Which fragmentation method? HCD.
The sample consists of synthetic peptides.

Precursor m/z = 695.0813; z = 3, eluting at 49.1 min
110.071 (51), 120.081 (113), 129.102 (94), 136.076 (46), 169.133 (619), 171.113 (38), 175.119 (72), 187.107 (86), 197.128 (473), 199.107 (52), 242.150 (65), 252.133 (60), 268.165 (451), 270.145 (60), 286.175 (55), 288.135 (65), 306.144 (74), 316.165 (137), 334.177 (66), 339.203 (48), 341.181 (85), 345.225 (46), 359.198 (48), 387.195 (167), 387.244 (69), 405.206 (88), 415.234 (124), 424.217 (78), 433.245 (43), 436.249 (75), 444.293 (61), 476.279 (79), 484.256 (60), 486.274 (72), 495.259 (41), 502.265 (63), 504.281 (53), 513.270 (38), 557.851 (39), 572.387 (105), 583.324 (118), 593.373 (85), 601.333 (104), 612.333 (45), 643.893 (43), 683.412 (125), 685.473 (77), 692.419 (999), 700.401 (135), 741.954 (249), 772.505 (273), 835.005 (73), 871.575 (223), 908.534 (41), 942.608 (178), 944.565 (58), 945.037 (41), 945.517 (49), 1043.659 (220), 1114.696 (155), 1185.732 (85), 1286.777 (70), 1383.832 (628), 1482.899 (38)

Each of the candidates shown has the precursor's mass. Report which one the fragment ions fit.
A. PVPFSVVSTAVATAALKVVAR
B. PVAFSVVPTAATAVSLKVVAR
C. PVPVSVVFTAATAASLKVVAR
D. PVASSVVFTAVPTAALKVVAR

The answer is B. Series b and y, matched ions: 6 for A, 27 for B, 7 for C and 8 for D.

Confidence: confident, 99%
Marked peaks:
120.081 F immonium
169.133 a2
171.113 int. VA
175.119 y1
187.107 int. SV
197.128 b2
199.107 int. PT
252.133 int. PTA-H2O
268.165 b3
270.145 int. PTA
286.175 int. SVV
288.135 int. AFS-H2O
306.144 int. AFS
316.165 int. FSV-H2O
334.177 int. FSV
341.181 int. PTAA
345.225 y3
415.234 b4
433.245 int. FSVV
444.293 y4
484.256 b5-H2O
502.265 b5
513.270 int. PTAATA
557.851 y11 2+
572.387 y5
583.324 b6-H2O
593.373 y12 2+
601.333 b6
643.893 y13 2+
683.412 y14-H2O 2+
685.473 y6
692.419 y14 2+
700.401 b7
741.954 y15 2+
772.505 y7
835.005 y17 2+
871.575 y8
908.534 y18 2+
942.608 y9
1043.659 y10
1114.696 y11
1185.732 y12
1286.777 y13
1383.832 y14
1482.899 y15